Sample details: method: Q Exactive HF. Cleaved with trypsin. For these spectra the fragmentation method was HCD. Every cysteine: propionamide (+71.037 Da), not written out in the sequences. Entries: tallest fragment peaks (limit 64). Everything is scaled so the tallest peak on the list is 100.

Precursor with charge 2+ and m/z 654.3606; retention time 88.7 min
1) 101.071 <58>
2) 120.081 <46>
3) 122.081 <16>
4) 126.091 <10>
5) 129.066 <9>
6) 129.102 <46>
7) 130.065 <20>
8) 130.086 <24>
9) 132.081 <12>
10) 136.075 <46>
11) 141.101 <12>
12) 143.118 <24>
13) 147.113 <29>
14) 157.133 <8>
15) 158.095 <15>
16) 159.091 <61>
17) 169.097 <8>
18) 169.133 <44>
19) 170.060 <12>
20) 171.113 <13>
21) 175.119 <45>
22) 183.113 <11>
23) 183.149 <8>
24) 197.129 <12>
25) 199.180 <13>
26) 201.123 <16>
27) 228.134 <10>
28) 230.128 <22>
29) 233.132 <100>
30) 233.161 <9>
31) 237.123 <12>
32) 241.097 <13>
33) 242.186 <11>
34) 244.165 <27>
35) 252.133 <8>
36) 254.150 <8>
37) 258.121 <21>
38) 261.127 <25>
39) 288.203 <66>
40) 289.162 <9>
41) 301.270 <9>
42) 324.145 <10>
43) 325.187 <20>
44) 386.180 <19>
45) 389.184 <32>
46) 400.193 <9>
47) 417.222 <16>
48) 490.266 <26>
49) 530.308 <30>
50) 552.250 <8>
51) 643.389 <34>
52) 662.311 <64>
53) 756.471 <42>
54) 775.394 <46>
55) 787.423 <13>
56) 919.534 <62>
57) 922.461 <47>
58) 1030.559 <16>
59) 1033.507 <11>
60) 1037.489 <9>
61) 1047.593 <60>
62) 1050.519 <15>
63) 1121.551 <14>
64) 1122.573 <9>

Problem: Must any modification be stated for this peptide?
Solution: Affirmative: oxidation on M1.

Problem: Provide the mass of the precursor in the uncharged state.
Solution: 1306.707 Da. Working: subtract the proton mass 1.00728 from the m/z, then multiply by 2.

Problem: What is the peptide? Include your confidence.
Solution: M(ox)IQYLLLQNR, 99%

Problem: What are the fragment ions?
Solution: 101.071 = imm. Q, 136.075 = imm. Y, 158.095 = y1-NH3, 175.119 = y1, 197.129 = b2-CH4SO, 233.132 = a2, 261.127 = b2, 289.162 = y2, 325.187 = b3-CH4SO, 389.184 = b3, 400.193 = y3-NH3, 417.222 = y3, 530.308 = y4, 552.250 = b4, 643.389 = y5, 756.471 = y6, 919.534 = y7, 1030.559 = y8-NH3, 1047.593 = y8

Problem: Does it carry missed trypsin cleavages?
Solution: Zero.

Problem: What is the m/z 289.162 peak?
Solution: The peak at m/z 289.162 is y2: the last 2 residues (NR), charge 1+.